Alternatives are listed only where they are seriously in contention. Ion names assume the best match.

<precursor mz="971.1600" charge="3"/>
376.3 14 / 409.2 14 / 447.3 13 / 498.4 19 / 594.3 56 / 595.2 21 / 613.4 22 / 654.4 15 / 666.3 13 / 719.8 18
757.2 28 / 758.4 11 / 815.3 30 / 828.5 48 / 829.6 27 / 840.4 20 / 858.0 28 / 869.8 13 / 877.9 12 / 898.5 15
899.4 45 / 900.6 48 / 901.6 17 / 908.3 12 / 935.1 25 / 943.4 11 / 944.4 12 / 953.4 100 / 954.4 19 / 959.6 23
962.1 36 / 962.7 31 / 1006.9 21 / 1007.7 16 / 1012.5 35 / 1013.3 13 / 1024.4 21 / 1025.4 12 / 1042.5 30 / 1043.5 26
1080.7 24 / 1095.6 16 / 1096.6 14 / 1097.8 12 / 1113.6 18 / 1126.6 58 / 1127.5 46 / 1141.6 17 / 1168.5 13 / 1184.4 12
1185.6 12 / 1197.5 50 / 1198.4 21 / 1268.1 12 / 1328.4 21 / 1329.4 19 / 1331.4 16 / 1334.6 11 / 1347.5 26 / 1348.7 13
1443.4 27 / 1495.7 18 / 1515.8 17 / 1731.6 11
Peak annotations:
mz,ion
953.4,b10-H2O
1126.6,y10
594.3,y5
1197.5,y11
900.6,b9
828.5,y7
1127.5,y10 isotope
899.4,y8
962.1,y18-H2O++
1012.5,y9
1042.5,b21++
757.2,y6
858.0,b17++
1443.4,y13
829.6,y7 isotope
1198.4,y11 isotope
595.2,y5 isotope
1328.4,y12
1006.9,y19++ or b20++
954.4,b10-H2O isotope
1329.4,y12 isotope
901.6,b9 isotope
376.3,y3
1013.3,y9 isotope
447.3,y4
Candidate peptides: {"IDTVMAGIVAPLSEADMANLAAYFATQK": "strong"}
Monoisotopic mass: 2910.4507 Da | Matched intensity: 56% | Bond coverage: 12 of 27 | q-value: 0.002

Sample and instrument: Species in the dataset: Bathymodiolus thermophilus and Bathymodiolus azoricus. Sample conditions: material: gill tissue. Protease for the digest: trypsin. Fragments were measured at unit resolution, so match them within 0.5 m/z.